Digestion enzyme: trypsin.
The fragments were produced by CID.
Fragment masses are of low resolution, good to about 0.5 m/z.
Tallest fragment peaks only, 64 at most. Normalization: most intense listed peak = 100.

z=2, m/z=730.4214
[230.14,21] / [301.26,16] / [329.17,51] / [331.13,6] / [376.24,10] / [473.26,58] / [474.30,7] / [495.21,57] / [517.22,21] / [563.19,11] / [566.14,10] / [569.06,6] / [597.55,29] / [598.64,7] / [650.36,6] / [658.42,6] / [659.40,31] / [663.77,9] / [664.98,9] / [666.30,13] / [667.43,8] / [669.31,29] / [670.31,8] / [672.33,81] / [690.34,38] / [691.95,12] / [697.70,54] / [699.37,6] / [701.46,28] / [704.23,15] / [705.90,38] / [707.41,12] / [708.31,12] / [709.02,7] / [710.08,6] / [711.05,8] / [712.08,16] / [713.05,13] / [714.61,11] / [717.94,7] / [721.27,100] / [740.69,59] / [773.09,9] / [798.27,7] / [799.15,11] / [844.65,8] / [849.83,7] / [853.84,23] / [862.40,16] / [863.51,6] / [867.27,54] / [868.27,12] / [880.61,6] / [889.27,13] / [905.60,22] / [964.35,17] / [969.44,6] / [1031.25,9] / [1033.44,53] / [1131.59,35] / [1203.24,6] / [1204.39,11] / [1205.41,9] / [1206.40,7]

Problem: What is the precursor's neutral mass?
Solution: 1458.828 Da, found by subtracting 1.00728 from the m/z and multiplying the difference by 2.

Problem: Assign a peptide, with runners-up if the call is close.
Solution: (tmt)-VPS(ph)PTPVPK(tmt), 95%

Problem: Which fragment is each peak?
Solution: a1 (301.26); b1 (329.17); y1 (376.24); y2 (473.26); y2 isotope (474.30); b3-H3PO4 (495.21); y4 (669.31); y4 isotope (670.31); b4-H2O (672.33); b4 (690.34); precursor-H2O++ (721.27); y6 (867.27); y6 isotope (868.27); b7-H2O (969.44); y8-H3PO4 (1033.44); y8 (1131.59)

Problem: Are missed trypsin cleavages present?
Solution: None present.